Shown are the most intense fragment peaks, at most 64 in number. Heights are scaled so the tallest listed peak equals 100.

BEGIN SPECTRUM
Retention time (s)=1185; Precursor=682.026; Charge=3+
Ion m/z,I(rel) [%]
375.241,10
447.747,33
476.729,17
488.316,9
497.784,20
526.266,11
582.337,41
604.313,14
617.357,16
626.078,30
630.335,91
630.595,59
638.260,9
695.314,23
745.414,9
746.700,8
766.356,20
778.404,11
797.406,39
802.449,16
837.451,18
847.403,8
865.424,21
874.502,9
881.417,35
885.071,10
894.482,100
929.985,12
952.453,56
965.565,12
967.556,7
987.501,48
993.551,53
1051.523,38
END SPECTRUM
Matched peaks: b9 894.482; y9 952.453; b10 993.551; b5 582.337; y10 1051.523; y8 881.417; b9++ 447.747; b8 837.451; y9++ 476.729; y12++ 604.313; y10++ 526.266
Proposed peptide: RQPSLPSAGVVAGENEHKPA
Estimated confidence: 0.90
Modified residues: none; Molecular formula: C87H142N28O29; Monoisotopic mass: 2043.0498 Da; Intensity explained: 45%; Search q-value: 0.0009; Precursor neutral mass: 2043.056 Da; Cleavage: one end was not made by the enzyme

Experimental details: The sample originates from Arabidopsis thaliana. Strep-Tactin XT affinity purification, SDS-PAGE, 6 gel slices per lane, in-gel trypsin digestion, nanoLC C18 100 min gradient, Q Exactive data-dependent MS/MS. Recorded for this sample: material: rosette leaf, StrepTactin affinity eluate. The sample was digested using trypsin. Data acquired on Q Exactive.